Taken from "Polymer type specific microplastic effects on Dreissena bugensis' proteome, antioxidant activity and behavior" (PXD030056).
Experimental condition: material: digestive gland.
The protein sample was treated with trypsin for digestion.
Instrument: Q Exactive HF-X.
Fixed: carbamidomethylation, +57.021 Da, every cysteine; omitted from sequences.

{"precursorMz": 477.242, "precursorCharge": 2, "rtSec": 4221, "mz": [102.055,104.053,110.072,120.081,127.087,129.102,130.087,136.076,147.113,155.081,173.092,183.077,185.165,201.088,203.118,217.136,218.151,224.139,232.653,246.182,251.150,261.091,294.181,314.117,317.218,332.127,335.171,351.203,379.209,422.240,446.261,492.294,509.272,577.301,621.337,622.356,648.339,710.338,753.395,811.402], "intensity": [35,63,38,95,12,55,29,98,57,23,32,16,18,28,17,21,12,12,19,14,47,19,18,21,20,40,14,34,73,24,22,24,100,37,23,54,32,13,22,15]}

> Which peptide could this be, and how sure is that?
EAMLSAGFK (0.99)

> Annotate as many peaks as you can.
y(1) (147.113), y(2) (294.181), y(3) (351.203), y(4) (422.240), y(5) (509.272), y(6) (622.356), y(7) (753.395), b(2) (201.088), b(3) (332.127), y(1)-H2O (129.102), y(1)-NH3 (130.087), b(2)-H2O (183.077), b(3)-H2O (314.117), a(1) (102.055), a(2) (173.092), imm(M) (104.053), imm(F) (120.081)
Probable co-eluting peptide: IHQIEYAMEAVK/3 at m/z 477.92, with y(2) (246.182), b(2) (251.150), y(3) (317.218), b(3) (379.209), y(4) (446.261), b(4) (492.294), y(5) (577.301), b(5) (621.337), y(6) (648.339), y(7) (811.402)